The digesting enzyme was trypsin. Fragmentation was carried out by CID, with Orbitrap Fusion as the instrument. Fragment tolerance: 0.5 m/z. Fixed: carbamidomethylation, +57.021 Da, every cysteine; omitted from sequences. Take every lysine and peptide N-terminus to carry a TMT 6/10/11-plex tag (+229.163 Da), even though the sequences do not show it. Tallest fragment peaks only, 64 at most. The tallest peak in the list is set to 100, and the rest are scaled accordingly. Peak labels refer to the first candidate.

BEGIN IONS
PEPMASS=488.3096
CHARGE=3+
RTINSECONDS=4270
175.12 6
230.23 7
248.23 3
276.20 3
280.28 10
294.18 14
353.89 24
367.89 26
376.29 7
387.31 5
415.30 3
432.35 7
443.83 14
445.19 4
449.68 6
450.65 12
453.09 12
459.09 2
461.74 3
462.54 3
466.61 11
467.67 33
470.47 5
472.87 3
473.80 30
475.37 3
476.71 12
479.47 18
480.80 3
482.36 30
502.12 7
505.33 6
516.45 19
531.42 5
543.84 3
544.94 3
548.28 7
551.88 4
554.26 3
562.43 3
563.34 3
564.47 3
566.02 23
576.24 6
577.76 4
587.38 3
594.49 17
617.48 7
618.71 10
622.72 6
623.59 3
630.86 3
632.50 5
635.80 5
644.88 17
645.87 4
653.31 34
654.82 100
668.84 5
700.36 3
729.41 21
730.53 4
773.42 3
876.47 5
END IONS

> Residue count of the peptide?
9 amino acid residues.

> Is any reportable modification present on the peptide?
No reportable modification.

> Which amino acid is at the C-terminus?
Arginine (R).

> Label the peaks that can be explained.
precursor-H2O+++ = 482.36, b2++ = 367.89, b6++ = 566.02, y7 = 729.41, b5++ = 516.45, b7++ = 594.49, b8++ = 644.88, b1++ = 294.18, b4++ = 466.61, y4 = 432.35, y1 = 175.12, y6 = 632.50, y8 = 876.47, y5 = 531.42, y7 M+1 = 730.53, b1 = 587.38, y2 = 276.20

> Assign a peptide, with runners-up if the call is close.
KFPTVVGTR
Conf.: 99%

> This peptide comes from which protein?
60S ribosomal protein L10a (PAPYR_5675, A0ABQ8UKK6), residues 137 to 145.

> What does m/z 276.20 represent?
That's y2 at m/z 276.20, in other words the last 2 residues (TR), charge 1+.